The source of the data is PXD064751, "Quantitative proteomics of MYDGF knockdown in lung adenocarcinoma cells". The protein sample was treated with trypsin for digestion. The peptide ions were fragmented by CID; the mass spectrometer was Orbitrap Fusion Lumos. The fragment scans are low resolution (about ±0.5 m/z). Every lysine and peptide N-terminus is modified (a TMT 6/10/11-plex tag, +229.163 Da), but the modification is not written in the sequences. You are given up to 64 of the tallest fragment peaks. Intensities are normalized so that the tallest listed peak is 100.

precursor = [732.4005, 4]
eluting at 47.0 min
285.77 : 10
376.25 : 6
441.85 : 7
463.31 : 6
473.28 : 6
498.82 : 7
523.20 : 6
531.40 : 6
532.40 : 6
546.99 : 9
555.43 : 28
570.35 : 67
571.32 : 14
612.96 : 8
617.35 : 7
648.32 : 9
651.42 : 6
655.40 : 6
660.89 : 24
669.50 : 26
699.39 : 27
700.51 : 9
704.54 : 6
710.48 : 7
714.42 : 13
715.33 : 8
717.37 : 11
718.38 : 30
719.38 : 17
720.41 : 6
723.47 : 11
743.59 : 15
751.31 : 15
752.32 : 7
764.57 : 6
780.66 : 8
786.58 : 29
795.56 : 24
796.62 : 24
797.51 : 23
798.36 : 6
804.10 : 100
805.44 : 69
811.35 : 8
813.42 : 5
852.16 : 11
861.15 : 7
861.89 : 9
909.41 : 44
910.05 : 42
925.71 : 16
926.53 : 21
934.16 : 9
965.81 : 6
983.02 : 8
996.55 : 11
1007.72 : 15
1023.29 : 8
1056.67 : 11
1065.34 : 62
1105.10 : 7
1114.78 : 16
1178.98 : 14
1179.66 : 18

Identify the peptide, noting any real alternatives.
AFSLYANIDILRPYFDVEPAQVR
Chance of being right: 99%
Alternative assignments: none in contention

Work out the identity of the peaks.
| m/z | ion |
|---|---|
| 285.77 | y_5(2+) |
| 473.28 | y_4 |
| 570.35 | y_5 |
| 571.32 | y_5 isotope |
| 648.32 | b_4 |
| 660.89 | y_11(2+) |
| 699.39 | y_6 |
| 700.51 | y_6 isotope |
| 804.10 | b_12(2+) |
| 811.35 | b_5 |
| 852.16 | y_14(2+) |
| 909.41 | y_15(2+) |
| 934.16 | b_14(2+) |
| 996.55 | b_7 |
| 1007.72 | b_15(2+) |
| 1023.29 | y_17(2+) |
| 1065.34 | b_16(2+) |
| 1114.78 | b_17(2+) |
| 1178.98 | b_18(2+) |

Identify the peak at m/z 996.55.
The identity of the m/z 996.55 peak is b_7: the first 7 residues (AFSLYAN), charge 1+.

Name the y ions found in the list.
y4, y5, y6, y11, y14, y15 and y17.